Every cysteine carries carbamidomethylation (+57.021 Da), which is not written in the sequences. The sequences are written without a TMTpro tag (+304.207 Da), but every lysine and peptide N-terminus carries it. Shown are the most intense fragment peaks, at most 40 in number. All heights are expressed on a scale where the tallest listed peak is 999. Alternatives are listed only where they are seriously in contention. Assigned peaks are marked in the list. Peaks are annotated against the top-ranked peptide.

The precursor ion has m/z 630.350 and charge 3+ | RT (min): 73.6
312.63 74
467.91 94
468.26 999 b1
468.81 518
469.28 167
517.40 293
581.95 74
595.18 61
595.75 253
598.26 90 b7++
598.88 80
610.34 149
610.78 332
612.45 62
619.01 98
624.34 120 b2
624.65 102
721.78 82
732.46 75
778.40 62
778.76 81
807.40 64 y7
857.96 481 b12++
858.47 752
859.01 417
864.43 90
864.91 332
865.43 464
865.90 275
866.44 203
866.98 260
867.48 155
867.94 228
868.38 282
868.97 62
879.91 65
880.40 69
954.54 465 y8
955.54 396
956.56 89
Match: YRVPDFLAPVHDR, probability 98%
Chemical formula: C81[13C]7H134N22[15N]2O22
Calculated monoisotopic mass: 1888.0280 Da
Bond coverage: 6 of 12
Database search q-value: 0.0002
Protein: L-lysine N6-monooxygenase MbtG (KY5_2922, A0A291Q817)
Location: 339-351
Taxon: Streptomyces formicae
Precursor neutral mass: 1888.028 Da

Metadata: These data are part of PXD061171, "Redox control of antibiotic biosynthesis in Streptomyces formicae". Taxon: Streptomyces formicae. The sample was digested using trypsin. How were the spectra acquired? On Orbitrap Eclipse, using CID. Fragments were measured at unit resolution, so match them within 0.5 m/z.